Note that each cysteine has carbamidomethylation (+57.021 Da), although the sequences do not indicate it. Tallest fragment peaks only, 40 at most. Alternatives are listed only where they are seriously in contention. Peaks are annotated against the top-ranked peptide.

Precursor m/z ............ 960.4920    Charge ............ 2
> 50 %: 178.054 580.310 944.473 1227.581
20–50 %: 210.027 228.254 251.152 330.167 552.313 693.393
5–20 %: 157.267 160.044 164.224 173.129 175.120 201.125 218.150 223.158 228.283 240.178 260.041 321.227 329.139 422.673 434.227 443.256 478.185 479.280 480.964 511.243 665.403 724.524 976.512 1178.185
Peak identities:
* 173.129 = a2
* 201.125 = b2
* 218.150 = y2
* 223.158 = int. LH-CO
* 251.152 = int. LH
* 330.167 = b3
* 434.227 = y4
* 443.256 = b4
* 552.313 = a5
* 580.310 = b5
* 665.403 = a6
* 693.393 = b6
* 944.473 = y9
* 976.512 = b9
* 1227.581 = y12
ID: TVELHLPADPANLDSEAK, probability 0.90
Mods: none
Calculated monoisotopic mass: 1918.9636 Da
Error: +3.0 ppm
Intensity explained: 57%
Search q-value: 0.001

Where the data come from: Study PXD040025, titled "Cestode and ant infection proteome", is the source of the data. Derived from Temnothorax nylanderi. Enzyme used for proteolysis: trypsin. The instrument was Q Exactive HF, and the fragmentation method was HCD.